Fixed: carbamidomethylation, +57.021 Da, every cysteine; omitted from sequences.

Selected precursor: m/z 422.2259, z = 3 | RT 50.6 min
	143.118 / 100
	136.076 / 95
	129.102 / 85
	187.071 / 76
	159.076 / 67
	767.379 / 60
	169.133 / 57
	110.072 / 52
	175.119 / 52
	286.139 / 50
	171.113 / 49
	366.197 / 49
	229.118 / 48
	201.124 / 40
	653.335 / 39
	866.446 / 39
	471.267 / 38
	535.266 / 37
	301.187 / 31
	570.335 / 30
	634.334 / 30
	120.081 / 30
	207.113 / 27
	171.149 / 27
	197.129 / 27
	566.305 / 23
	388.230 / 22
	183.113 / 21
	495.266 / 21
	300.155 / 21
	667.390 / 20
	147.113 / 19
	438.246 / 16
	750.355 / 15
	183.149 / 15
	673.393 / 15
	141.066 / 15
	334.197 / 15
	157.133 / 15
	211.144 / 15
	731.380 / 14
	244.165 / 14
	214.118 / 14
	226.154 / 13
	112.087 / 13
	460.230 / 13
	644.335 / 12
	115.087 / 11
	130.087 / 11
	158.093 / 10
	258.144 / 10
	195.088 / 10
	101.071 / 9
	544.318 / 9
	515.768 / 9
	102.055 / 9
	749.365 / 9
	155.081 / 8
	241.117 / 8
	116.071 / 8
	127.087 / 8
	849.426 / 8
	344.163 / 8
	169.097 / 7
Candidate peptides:
  IDAVVNSAGHGPK	99%
Mods: none
Calculated mass: 1263.6571 Da
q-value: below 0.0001
Neutral mass: 1263.656 Da
Order not shown by the fragments: I1-D2
Ions assigned: 110.072 -> Imm-H | 129.102 -> y1-H2O | 130.087 -> y1-NH3 | 147.113 -> y1 | 201.124 -> a2 | 226.154 -> y2-H2O | 229.118 -> b2 | 244.165 -> y2 | 286.139 -> int(DAV) | 300.155 -> b3 | 301.187 -> y3 | 438.246 -> y4 | 495.266 -> y5 | 566.305 -> y6 | 653.335 -> y7 | 749.365 -> y8-H2O | 750.355 -> y8-NH3 | 767.379 -> y8 | 849.426 -> y9-NH3 | 866.446 -> y9

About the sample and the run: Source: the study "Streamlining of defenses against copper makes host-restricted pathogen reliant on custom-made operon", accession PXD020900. Origin (species): Bordetella bronchiseptica. Recorded for this sample: material: cells; medium: Stainer-Scholte medium. Proteins were digested with trypsin. For these measurements the instrument was Q Exactive.